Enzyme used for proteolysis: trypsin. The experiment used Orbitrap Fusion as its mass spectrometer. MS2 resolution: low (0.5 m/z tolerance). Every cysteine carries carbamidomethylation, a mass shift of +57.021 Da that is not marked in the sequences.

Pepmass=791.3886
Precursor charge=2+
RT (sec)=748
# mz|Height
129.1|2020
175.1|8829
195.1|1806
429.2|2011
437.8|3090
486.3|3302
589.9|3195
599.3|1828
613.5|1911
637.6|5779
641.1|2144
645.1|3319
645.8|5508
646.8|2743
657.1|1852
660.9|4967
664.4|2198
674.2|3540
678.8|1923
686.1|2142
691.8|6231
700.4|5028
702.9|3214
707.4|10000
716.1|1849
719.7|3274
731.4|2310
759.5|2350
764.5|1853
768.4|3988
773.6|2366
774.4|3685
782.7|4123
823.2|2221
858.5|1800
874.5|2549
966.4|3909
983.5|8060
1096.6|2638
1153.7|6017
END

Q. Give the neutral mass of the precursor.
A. Evaluating 2 × (m/z − 1.00728) gives 1580.763 Da.

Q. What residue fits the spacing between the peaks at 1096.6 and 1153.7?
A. A residue mass of 57.0, that of glycine (G), matches the observed gap of 57.1.

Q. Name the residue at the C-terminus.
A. Residue: arginine (R).

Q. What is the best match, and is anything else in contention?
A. YGAHGISHNYVAHR (0.99)

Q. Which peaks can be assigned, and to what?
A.
* 175.1 = y1
* 429.2 = b4
* 486.3 = b5
* 599.3 = b6
* 645.8 = y11^2
* 759.5 = y6
* 782.7 = parent-H2O^2
* 983.5 = y8
* 1096.6 = y9
* 1153.7 = y10

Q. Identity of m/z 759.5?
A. What appears at m/z 759.5 is y6, namely the last 6 residues (NYVAHR), charge 1+.

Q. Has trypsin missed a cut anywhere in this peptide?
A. Missed sites: 0.

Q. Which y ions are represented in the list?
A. y1, y6, y8, y9, y10 and y11.

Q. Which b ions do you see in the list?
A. b4, b5 and b6.